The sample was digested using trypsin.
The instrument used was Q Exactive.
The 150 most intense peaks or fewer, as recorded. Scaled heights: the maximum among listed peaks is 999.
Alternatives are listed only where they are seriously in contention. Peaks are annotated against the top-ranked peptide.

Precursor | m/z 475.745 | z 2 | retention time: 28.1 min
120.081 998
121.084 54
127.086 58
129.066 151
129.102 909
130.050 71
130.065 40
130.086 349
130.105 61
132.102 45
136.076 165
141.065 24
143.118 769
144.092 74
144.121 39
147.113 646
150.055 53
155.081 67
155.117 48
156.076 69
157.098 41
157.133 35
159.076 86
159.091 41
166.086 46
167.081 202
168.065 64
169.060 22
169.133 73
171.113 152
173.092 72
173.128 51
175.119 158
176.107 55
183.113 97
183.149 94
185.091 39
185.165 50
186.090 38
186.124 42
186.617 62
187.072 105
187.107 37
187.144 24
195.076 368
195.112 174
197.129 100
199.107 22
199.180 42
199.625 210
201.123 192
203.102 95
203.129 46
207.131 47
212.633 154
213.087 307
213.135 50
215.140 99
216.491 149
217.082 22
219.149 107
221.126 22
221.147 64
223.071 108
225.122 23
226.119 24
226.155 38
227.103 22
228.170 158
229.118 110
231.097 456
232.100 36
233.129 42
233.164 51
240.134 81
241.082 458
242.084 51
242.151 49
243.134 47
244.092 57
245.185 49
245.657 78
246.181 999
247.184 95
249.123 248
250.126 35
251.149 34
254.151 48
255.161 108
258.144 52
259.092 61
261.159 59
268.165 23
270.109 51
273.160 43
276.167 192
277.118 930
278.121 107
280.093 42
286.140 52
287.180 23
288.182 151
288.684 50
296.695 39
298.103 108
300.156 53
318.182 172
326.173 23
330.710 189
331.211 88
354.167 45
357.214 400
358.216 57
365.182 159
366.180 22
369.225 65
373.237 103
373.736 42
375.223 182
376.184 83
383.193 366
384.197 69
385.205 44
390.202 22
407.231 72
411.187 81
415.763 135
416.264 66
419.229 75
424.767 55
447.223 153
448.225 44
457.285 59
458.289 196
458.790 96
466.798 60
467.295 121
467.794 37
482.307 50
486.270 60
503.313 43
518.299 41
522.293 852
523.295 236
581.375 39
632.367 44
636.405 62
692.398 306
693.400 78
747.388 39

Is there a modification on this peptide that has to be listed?
Nope.

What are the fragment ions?
| m/z | ion |
|---|---|
| 120.08 | imm F |
| 121.08 | imm F isotope |
| 129.10 | y1-H2O |
| 130.09 | y1-NH3 |
| 147.11 | y1 |
| 228.17 | y2-H2O |
| 231.10 | a2 |
| 232.10 | a2 isotope |
| 241.08 | b2-H2O |
| 242.08 | b2-H2O isotope |
| 246.18 | y2 |
| 247.18 | y2 isotope |
| 259.09 | b2 |
| 298.10 | b3-H2O |
| 300.16 | internal-EGI |
| 318.18 | internal-GIF |
| 357.21 | y3-H2O |
| 358.22 | y3-H2O isotope |
| 375.22 | y3 |
| 376.18 | internal-FEV |
| 390.20 | internal-IFE |
| 411.19 | b4-H2O |
| 447.22 | internal-EGIF |
| 448.23 | internal-EGIF isotope |
| 522.29 | y4 |
| 523.30 | y4 isotope |
| 692.40 | y6 |
| 693.40 | y6 isotope |

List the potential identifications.
EEGIFEVK
Confidence in the match: confident